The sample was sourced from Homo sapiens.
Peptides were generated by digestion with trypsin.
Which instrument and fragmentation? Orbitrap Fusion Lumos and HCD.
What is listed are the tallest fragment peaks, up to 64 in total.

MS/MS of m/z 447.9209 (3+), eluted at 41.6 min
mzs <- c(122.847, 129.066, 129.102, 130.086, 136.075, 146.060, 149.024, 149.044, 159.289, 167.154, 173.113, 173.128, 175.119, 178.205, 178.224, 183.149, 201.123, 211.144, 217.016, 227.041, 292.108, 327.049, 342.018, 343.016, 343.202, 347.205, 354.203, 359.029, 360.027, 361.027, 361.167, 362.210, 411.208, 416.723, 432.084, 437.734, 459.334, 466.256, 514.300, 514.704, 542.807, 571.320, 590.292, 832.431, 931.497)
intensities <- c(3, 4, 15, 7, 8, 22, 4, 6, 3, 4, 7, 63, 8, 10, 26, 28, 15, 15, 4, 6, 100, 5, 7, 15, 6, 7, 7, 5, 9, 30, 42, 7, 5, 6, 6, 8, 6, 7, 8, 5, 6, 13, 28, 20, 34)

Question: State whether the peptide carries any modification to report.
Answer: Yes, list a diglycine remnant of ubiquitin on K6.

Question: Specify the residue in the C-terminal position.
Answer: Arginine (R).

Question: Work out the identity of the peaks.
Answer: {"y1": 175.12, "y3": 347.21, "y6": 590.29, "y7": 832.43, "y7^2+": 416.72, "y8": 931.50, "y8^2+": 466.26, "y10^2+": 571.32, "b2": 201.12, "a2": 173.13}

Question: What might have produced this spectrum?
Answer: TVPIVK[GG]GGEATR [confident]